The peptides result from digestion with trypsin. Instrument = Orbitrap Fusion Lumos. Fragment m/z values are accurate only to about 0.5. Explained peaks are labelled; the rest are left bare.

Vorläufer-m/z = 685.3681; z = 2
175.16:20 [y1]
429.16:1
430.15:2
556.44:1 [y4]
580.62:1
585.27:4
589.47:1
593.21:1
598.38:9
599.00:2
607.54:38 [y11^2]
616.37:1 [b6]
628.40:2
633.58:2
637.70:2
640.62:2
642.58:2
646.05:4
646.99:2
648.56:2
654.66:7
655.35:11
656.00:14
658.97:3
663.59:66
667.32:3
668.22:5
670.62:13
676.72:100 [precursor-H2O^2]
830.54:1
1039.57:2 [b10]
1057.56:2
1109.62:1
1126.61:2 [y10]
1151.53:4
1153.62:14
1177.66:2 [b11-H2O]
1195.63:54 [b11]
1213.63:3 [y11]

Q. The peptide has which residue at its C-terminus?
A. It is arginine (R).

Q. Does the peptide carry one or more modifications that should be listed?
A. The answer is no.

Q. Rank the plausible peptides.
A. RSPTSSPTPQRR [99%]

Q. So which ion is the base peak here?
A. m/z 676.72: precursor-H2O^2, the whole peptide after loss of water.

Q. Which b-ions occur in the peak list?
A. b6, b10 and b11.

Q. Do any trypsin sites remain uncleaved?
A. Yes: after R1 and R11 (2 in all).